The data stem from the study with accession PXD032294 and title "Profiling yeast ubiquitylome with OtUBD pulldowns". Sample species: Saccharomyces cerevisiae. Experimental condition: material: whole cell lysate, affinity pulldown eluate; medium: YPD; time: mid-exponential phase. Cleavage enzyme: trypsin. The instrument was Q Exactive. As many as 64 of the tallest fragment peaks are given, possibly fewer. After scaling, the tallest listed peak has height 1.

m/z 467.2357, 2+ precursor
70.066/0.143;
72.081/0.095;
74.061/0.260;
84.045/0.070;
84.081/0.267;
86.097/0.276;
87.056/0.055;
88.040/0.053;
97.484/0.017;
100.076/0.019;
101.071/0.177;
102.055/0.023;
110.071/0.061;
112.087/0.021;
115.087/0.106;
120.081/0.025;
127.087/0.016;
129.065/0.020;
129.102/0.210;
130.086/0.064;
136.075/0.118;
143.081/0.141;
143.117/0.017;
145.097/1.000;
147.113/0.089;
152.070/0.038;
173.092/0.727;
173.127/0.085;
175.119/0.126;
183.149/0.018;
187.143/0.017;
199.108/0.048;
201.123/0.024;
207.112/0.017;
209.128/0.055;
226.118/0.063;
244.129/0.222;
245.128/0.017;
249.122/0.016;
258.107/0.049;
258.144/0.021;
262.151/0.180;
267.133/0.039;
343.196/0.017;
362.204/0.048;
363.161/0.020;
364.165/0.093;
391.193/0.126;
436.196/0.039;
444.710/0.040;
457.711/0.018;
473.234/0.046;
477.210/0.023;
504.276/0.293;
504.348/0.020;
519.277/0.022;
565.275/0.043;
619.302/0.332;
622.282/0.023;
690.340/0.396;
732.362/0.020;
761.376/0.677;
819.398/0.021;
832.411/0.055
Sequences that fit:
  TAAADIESR: near certain
Mods: none
Share of listed intensity explained: 70%
Cleavages seen: 8 of 8
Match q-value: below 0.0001
Protein: Probable quinone oxidoreductase (ZTA1, P38230)
Neutral mass: 932.457 Da
Stretches of unproven order: none
Explained peaks: a_1 at 74.061, Imm-E-H2O at 84.045, Imm-L/I at 86.097, Imm-D at 88.040, Imm-E at 102.055, Imm-R-NH3 at 112.087, internal AA-CO at 115.087, internal AA at 143.081, a_2 at 145.097, b_2 at 173.092, y_1 at 175.119, b_3-H2O at 226.118, b_3 at 244.129, internal AAD at 258.107, y_2 at 262.151, y_3 at 391.193, y_4 at 504.276, y_5 at 619.302, y_6 at 690.340, y_7 at 761.376, y_8 at 832.411